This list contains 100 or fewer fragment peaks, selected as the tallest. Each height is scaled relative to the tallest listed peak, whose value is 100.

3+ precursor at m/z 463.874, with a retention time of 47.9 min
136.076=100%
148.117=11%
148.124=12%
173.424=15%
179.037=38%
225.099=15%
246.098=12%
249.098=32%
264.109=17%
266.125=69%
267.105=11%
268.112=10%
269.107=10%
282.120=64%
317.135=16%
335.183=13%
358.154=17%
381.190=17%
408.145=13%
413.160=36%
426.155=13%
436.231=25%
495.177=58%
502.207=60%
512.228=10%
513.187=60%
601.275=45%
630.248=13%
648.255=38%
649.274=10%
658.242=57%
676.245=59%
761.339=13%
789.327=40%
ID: HQC(cam)SYLVGSHMA
Conf.: secure, 99%
Mods: carbamidomethylation on C3; Share of listed intensity explained: 81%; Bonds covered: 7 of 11; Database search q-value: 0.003; Protein match: Sestrin-2 (SESN2, P58004); Neutral mass: 1388.600 Da; Stretches of unproven order: H1-Q2, G8-S9, H10-A12
Annotation: {"immonium Y": 136.076, "internal SH": 225.099, "b2-NH3": 249.098, "internal GSH-H2O": 264.109, "b2": 266.125, "internal HM": 269.107, "internal GSH": 282.120, "y3": 358.154, "internal VGSH": 381.190, "b3-H2O": 408.145, "internal GSHM": 413.160, "b3": 426.155, "b4-H2O": 495.177, "y5": 502.207, "b4": 513.187, "y6": 601.275, "a5": 648.255, "b5-H2O": 658.242, "b5": 676.245, "a6": 761.339, "b6": 789.327}

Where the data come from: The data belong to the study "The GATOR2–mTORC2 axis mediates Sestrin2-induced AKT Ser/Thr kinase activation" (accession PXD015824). Sample source (organism): Homo sapiens. HepG2 lysates (CHAPS buffer) Flag-bead pull-down, on-bead reduction, alkylation, trypsin digestion, C18 desalting; nano-LC on 50 cm PepMap C18, 180 min gradient; Orbitrap Fusion, data-dependent CID MS/MS, top speed. Experimental condition: strain: HepG2; material: cell lysate; extract: anti-Flag pull-down; time: 24 h after adenovirus. The digestion used trypsin. The instrument in this experiment was Orbitrap Fusion; ions were fragmented by HCD.